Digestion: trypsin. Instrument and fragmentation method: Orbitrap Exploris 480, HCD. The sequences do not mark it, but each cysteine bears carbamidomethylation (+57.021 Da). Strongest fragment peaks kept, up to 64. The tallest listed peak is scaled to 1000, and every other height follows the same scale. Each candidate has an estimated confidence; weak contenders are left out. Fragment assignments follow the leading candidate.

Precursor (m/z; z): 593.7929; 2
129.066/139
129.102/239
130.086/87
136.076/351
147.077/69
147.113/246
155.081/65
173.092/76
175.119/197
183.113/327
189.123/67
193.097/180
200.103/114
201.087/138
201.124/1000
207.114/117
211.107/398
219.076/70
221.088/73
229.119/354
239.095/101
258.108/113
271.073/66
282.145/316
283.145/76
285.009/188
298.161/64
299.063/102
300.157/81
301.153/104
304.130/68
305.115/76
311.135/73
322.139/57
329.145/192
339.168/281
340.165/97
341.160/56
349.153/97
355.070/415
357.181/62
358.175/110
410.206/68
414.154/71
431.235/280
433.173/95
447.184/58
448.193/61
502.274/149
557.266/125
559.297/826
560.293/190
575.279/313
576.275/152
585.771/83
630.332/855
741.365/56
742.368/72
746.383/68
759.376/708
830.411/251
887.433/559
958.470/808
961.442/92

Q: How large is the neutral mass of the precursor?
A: The neutral mass is 1185.571 Da, from (m/z − 1.00728) × 2.

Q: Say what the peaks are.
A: 129.07 internal AG, 173.09 internal AE-CO, 175.12 y1, 200.10 internal AGA, 201.09 internal AE, 201.12 a2, 211.11 b2-H2O, 229.12 b2, 258.11 internal GAE, 282.15 b3-H2O, 300.16 b3, 329.15 internal AGAE, 339.17 b4-H2O, 357.18 b4, 410.21 b5-H2O, 431.24 y5, 502.27 y6, 559.30 y7, 630.33 y8, 741.37 y9-H2O, 759.38 y9, 830.41 y10, 887.43 y11, 958.47 y12

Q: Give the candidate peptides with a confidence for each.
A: {"EVAGAEAGAGGAAR": "secure, 99%"}

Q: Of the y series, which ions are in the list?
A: y1, y5, y6, y7, y8, y9, y10, y11 and y12.

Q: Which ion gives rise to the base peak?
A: That peak, m/z 201.124, is a2: the first 2 residues (EV), charge 1+, minus CO.

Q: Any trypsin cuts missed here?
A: There are none.